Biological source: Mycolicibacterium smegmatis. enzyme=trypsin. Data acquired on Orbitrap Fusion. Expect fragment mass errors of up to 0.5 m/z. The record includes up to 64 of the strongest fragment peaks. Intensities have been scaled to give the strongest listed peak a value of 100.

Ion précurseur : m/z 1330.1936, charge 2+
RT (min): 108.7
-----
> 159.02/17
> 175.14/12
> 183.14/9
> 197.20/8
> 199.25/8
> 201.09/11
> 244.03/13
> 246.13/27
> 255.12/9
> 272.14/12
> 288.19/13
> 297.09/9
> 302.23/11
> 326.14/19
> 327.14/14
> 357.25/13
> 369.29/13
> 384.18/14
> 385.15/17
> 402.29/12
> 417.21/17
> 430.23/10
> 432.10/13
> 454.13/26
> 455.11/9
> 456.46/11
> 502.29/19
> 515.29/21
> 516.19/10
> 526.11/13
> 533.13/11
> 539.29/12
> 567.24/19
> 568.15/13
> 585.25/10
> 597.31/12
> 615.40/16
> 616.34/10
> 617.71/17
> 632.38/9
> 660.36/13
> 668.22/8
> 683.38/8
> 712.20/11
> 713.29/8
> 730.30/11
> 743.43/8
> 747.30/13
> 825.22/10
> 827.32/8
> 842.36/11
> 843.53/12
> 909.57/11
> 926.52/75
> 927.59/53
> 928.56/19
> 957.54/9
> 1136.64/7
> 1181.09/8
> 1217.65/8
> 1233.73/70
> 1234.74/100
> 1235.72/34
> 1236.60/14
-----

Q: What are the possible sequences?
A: MNWTVDIPIDQLPPLPPLSDELR
Confidence: 0.99

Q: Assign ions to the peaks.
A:
159.02: imm. W
175.14: y1
246.13: b2
288.19: y2
417.21: y3
432.10: b3
515.29: b4-H2O or y4-NH3
533.13: b4
632.38: b5
730.30: b6-NH3
747.30: b6
842.36: b7-H2O
926.52: y8
927.59: y8 M+1
1136.64: y10
1233.73: y11